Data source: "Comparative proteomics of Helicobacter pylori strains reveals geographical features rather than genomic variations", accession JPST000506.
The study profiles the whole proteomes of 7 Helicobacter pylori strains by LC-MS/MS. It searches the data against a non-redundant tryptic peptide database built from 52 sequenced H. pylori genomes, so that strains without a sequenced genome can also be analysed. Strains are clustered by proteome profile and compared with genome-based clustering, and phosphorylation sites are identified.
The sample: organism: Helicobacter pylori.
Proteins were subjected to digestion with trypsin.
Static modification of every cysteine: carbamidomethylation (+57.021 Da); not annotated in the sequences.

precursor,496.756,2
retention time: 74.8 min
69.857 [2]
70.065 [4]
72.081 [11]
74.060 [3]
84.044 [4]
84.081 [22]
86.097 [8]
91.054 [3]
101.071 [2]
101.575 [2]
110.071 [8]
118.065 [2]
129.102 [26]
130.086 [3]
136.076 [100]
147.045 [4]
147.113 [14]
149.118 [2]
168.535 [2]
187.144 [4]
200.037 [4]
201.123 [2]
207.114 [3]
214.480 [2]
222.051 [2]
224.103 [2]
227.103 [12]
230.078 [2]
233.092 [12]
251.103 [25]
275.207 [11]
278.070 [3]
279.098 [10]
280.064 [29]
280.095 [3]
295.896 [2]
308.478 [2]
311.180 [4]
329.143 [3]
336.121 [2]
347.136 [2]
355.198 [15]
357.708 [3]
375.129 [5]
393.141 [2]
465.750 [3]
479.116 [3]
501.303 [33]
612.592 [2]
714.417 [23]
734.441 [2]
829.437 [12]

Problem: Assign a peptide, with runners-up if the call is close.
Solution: YDGGVPEKK [0.99]

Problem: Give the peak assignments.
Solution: [(70.065, "imm P"), (72.081, "imm V"), (84.044, "imm E-H2O"), (84.081, "imm K-NH3"), (129.102, "y1-H2O"), (130.086, "y1-NH3"), (136.076, "imm Y"), (147.113, "y1"), (227.103, "int. PE"), (230.078, "int. DGG"), (251.103, "a2"), (275.207, "y2"), (279.098, "b2"), (329.143, "int. DGGV"), (336.121, "b3"), (355.198, "int. PEK"), (357.708, "y7++"), (375.129, "b4-H2O"), (393.141, "b4"), (501.303, "y4"), (714.417, "y7"), (829.437, "y8")]

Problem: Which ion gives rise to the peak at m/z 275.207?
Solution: Assignment for m/z 275.207: y2, i.e. the last 2 residues (KK), charge 1+.

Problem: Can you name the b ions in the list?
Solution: b2, b3 and b4.